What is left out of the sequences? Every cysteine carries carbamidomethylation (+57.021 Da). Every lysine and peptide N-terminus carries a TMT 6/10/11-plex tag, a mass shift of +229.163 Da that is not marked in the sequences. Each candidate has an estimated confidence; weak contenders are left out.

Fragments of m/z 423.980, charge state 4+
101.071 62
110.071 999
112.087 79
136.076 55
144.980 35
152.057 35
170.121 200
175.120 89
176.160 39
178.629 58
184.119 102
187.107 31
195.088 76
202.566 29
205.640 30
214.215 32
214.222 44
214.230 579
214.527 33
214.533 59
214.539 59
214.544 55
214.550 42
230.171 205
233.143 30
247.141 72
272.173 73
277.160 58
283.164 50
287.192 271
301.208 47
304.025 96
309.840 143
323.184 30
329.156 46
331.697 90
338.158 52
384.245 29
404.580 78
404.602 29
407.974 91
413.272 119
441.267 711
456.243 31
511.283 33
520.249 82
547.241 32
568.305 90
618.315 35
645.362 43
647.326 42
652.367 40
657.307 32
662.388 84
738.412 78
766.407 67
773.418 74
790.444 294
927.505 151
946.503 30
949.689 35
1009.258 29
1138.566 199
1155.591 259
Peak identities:
- y1, 175.120
- y2, 272.173
- y5, 662.388
- y5^2+, 331.697
- y7, 790.444
- y8, 927.505
- y8^3+, 309.840
- y11, 1155.591
- b1, 287.192
- b2, 384.245
- b3, 441.267
- b6, 652.367
- b7, 766.407
- y5-NH3, 645.362
- y5-NH3^2+, 323.184
- y7-NH3, 773.418
- y11-NH3, 1138.566
- y12-NH3^2+, 618.315
- a3, 413.272
- a7, 738.412
- int. HG, 195.088
- imm(H), 110.071
- imm(R-NH3), 112.087
- cleaved tag, 230.171
Interpretation: GPGPGGNHGAPHRPR (prob. 99%)
Molecular formula: C69[13C]4H114N27[15N]O19
Theoretical neutral mass: 1691.8920 Da
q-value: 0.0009
From protein: Mucin-21 (MUC21, Q5SSG8)
Location: 527-541
Termini: one end was not made by the enzyme
Stretches of unproven order: G9-A10, P11-R13

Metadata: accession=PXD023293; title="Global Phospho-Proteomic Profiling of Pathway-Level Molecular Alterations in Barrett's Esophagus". Source species: Homo sapiens. Conditions of this sample: material: esophageal biopsy; multiplexed: Barrett's esophagus, paired adjacent normal and non-Barrett's control biopsies. Digestion of the proteins employed trypsin. The peptides were measured on Q Exactive HF-X. Multiply charged fragments may be listed at their singly charged m/z, since the data were charge-deconvoluted.